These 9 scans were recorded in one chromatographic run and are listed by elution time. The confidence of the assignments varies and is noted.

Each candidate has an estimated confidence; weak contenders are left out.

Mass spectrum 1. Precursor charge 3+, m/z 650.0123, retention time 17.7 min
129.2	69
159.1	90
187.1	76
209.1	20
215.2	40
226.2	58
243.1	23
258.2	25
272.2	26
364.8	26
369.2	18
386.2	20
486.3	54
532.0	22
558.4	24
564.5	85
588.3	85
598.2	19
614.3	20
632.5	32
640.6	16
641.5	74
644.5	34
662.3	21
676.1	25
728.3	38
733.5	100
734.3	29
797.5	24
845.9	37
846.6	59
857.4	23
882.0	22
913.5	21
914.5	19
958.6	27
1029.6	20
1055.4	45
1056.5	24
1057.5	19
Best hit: SVAPKN[Deamidated]SYAATENKTLPR [confident]
Chemical formula: C84H138N24O29; Calculated monoisotopic mass: 1947.0062 Da; Cleavages seen: 13 of 17
Peak assignments:
- y2, 272.2
- y4, 486.3
- y5, 614.3
- y6, 728.3
- y6²⁺, 364.8
- y7, 857.4
- y8, 958.6
- y9, 1029.6
- y11²⁺, 632.5
- y12²⁺, 676.1
- y13²⁺, 733.5
- y14²⁺, 797.5
- y14³⁺, 532.0
- y15²⁺, 845.9
- y15³⁺, 564.5
- y16³⁺, 588.3
- b2, 187.1
- b3, 258.2
- a2, 159.1

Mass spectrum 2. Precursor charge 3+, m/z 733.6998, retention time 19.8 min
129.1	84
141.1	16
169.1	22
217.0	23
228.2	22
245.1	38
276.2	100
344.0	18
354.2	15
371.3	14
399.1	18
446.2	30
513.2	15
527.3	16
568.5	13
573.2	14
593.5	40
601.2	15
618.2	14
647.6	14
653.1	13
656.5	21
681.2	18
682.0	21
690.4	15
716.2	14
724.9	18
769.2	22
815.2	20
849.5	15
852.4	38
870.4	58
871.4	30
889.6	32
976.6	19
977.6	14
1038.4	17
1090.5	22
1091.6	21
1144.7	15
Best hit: DEVKPAETPAANSDQTVAVKE [confident]
Chemical formula: C92H151N25O37; Calculated monoisotopic mass: 2198.0703 Da; Cleavages seen: 10 of 20; Taxon: Sus scrofa; Specificity: one end was not made by the enzyme
Peak assignments:
- y2, 276.2
- y4, 446.2
- y8, 889.6
- y9, 976.6
- y10, 1090.5
- y14²⁺, 716.2
- b2, 245.1
- b3, 344.0
- b7, 769.2
- b8, 870.4
- b10, 1038.4
- y5-H2O, 527.3
- b8-H2O, 852.4
- a2, 217.0
- b8 isotope, 871.4
- y9 isotope, 977.6

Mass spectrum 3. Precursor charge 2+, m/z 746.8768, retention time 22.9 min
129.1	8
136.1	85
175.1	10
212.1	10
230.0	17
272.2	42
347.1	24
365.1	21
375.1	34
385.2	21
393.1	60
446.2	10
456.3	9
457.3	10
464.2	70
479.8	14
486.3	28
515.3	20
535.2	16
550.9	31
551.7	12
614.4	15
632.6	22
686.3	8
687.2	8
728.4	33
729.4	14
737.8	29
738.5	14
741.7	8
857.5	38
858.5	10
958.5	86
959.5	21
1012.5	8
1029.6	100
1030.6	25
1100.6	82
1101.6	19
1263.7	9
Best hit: [Formyl]-NSYAATENKTLPR [fairly confident]
Chemical formula: C63H101N19O23; Calculated monoisotopic mass: 1491.7318 Da; Cleavages seen: 11 of 12
Peak assignments:
- y1, 175.1
- y2, 272.2
- y3, 385.2
- y4, 486.3
- y5, 614.4
- y6, 728.4
- y7, 857.5
- y8, 958.5
- y8²⁺, 479.8
- y9, 1029.6
- y9²⁺, 515.3
- y10, 1100.6
- y10²⁺, 550.9
- y11, 1263.7
- y11²⁺, 632.6
- b2, 230.0
- b3, 393.1
- b4, 464.2
- b5, 535.2
- y9-NH3, 1012.5
- b2-H2O, 212.1
- b3-H2O, 375.1
- b4-H2O, 446.2
- a3, 365.1
- prec-H2O²⁺, 737.8
- immonium Y, 136.1
- y6 isotope, 729.4
- y7 isotope, 858.5
- y8 isotope, 959.5
- y9 isotope, 1030.6
- y10 isotope, 1101.6

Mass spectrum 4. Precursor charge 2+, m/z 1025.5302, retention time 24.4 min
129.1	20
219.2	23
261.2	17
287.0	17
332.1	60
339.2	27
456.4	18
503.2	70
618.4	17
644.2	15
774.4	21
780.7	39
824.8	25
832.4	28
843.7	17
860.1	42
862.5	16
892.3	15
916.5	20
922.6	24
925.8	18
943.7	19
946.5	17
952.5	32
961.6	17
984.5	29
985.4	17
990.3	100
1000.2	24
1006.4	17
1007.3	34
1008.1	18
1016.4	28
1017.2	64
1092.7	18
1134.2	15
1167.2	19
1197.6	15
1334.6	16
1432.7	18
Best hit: AFLASPEHVNRPIN[Deamidated]GNGKQ [fairly confident] / AFLASPEHVNRPINGN[Deamidated]GKQ [doubtful]
Chemical formula: C89H140N28O28; Calculated monoisotopic mass: 2049.0392 Da; Cleavages seen: 10 of 18
Peak assignments (best match):
- y5, 503.2
- y6, 618.4
- y9, 984.5
- y11, 1197.6
- y12, 1334.6
- y14²⁺, 780.7
- y15²⁺, 824.8
- y17²⁺, 916.5
- y18²⁺, 990.3
- b2, 219.2
- b9, 952.5
- b13, 1432.7
- b14²⁺, 774.4
- y3 or b3, 332.1
- y16²⁺ or b16²⁺, 860.1
- prec-H2O²⁺, 1016.4
- y9 isotope, 985.4

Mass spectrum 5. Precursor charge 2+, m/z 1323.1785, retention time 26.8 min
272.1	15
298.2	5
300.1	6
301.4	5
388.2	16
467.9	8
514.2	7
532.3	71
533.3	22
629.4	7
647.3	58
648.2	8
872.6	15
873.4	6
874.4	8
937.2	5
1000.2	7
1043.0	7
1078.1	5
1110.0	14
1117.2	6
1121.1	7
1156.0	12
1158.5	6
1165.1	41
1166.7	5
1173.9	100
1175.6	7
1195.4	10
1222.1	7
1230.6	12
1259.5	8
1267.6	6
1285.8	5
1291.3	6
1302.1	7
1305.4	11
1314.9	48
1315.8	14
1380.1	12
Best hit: WLPSSSHVTGYRVTTTPKN[Deamidated]GSGPSK [fairly confident]
Chemical formula: C116H181N33O38; Calculated monoisotopic mass: 2644.3245 Da; Cleavages seen: 7 of 24
Peak assignments:
- y4, 388.2
- y6, 532.3
- y7, 647.3
- y9, 872.6
- y12, 1175.6
- y23²⁺, 1173.9
- y24²⁺, 1230.6
- b2, 300.1
- b18²⁺, 1000.2
- y6-H2O, 514.2
- y12-NH3, 1158.5
- a2, 272.1
- y6 isotope, 533.3
- y7 isotope, 648.2
- y9 isotope, 873.4

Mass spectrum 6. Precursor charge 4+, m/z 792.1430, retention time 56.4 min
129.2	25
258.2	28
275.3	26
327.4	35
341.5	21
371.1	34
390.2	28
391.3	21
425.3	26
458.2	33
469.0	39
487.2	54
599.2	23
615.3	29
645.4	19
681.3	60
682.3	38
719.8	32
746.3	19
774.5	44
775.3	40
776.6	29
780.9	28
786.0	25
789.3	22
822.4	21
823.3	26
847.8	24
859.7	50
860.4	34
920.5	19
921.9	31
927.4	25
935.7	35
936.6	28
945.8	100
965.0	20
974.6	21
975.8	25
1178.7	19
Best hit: [Formyl]-DTSGSISNTDRQKNLC[Carbamidomethyl]TWTILMKPDQK [doubtful] / DTS[Formyl]GSISNTDRQKNLC[Carbamidomethyl]TWTILMKPDQK [doubtful]
Peak assignments (best match):
- y2, 275.3
- y3, 390.2
- y4, 487.2
- y5, 615.3
- y6, 746.3
- y11²⁺, 681.3
- y24³⁺, 945.8
- y25³⁺, 974.6
- b15²⁺, 823.3
- y2-NH3, 258.2
- b4-H2O, 371.1
- b5-H2O, 458.2
- y21³⁺ or y7, 859.7

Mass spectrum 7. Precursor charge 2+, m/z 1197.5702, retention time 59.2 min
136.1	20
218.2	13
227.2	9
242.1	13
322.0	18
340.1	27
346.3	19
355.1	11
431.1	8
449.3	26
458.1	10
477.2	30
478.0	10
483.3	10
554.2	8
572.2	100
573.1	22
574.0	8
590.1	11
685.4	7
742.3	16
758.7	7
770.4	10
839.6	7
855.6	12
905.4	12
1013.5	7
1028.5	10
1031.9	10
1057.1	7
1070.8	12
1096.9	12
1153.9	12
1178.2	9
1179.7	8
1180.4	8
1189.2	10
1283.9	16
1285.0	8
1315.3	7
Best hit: DSHHPASSFNVYFYGIPQ[Deamidated]GAKA [confident]
Chemical formula: C110H152N28O33; Calculated monoisotopic mass: 2393.1077 Da; Cleavages seen: 10 of 21
Peak assignments:
- y2, 218.2
- y4, 346.3
- y6, 572.2
- y7, 685.4
- y8, 742.3
- y9, 905.4
- y20²⁺, 1096.9
- b3, 340.1
- b4, 477.2
- b11, 1179.7
- b15²⁺, 855.6
- y5-NH3, 458.1
- y6-H2O, 554.2
- b3-H2O, 322.0
- immonium Y, 136.1
- y6 isotope, 573.1

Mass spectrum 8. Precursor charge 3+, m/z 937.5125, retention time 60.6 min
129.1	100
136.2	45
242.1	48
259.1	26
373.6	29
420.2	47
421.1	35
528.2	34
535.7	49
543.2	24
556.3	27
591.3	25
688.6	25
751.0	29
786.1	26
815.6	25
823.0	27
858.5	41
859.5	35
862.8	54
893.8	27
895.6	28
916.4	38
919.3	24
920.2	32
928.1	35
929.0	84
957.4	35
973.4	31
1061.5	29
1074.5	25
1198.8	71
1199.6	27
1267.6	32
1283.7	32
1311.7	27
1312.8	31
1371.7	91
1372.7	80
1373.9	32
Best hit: AVSRNPFANIQLKPTVTN[Deamidated]DRSAPLLS [fairly confident]
Chemical formula: C123H204N36O39; Calculated monoisotopic mass: 2809.5086 Da; Cleavages seen: 8 of 25
Peak assignments:
- y8, 858.5
- y9, 973.4
- y10, 1074.5
- y13, 1371.7
- b5, 528.2
- b9, 957.4
- b10²⁺, 535.7
- b12, 1311.7
- b17²⁺ or y17-NH3²⁺, 919.3
- y13 isotope, 1372.7

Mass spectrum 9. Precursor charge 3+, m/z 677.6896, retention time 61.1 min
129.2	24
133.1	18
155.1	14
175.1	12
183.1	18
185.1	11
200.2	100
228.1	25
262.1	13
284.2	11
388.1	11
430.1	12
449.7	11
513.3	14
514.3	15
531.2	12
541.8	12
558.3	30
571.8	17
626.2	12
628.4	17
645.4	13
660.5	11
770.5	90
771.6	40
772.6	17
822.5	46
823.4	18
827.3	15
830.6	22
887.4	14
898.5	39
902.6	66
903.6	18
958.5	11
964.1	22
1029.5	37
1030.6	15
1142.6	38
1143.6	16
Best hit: NLC[Carbamidomethyl]TWTILMKPDQK[Formyl]VR [leaning]
Peak assignments:
- y1, 175.1
- y4, 558.3
- y6, 770.5
- y7, 898.5
- y8, 1029.5
- y9, 1142.6
- y9²⁺, 571.8
- y10²⁺, 628.4
- y13²⁺, 822.5
- y14²⁺, 902.6
- b2, 228.1
- b3, 388.1
- a2, 200.2
- y6 isotope, 771.6
- y8 isotope, 1030.6
- y9 isotope, 1143.6

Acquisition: The analysed material came from Sus scrofa domesticus. Recorded for this sample: strain: Duroc; material: seminal plasma extracellular vesicles; method: nano-LC C18, Orbitrap Fusion Lumos, positive mode, data-dependent acquisition. Digestion: trypsin. Tandem mass spectra were obtained by HCD. Fragment m/z values are accurate only to about 0.5.